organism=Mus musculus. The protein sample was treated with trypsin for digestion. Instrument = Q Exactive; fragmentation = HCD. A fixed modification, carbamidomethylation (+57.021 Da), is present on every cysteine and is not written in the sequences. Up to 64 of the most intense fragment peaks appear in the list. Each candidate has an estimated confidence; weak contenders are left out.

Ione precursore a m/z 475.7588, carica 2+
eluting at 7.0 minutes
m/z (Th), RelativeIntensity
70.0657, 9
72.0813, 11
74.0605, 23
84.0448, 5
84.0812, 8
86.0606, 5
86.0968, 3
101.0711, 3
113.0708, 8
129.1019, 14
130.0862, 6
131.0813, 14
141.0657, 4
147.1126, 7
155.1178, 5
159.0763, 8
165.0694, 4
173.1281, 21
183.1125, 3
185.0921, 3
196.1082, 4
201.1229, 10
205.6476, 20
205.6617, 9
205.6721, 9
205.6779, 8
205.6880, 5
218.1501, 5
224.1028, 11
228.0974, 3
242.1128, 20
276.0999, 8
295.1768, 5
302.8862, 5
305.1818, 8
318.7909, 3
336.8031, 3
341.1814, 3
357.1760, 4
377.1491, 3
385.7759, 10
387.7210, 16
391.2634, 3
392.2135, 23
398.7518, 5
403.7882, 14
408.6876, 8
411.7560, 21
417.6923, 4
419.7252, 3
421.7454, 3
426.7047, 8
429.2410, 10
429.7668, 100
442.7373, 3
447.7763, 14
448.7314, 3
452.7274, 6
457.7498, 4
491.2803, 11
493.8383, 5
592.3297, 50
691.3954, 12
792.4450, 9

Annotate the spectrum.
72.0813 -> imm(V); 74.0605 -> imm(T); 84.0812 -> imm(K-NH3); 129.1019 -> y1-H2O; 130.0862 -> y1-NH3; 131.0813 -> a2; 141.0657 -> b2-H2O; 147.1126 -> y1; 159.0763 -> b2; 201.1229 -> y2-NH3; 218.1501 -> y2; 242.1128 -> b3-H2O; 305.1818 -> y3; 341.1814 -> b4-H2O; 387.7210 -> y8-H2O 2+; 392.2135 -> y4; 491.2803 -> y5; 592.3297 -> y6; 691.3954 -> y7; 792.4450 -> y8

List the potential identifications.
GTTVTVSSAK, probability 99%

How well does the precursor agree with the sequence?
Calculated m/z 475.7613 implies an error of -5.2 ppm.

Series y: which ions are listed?
y1, y2, y3, y4, y5, y6, y7 and y8.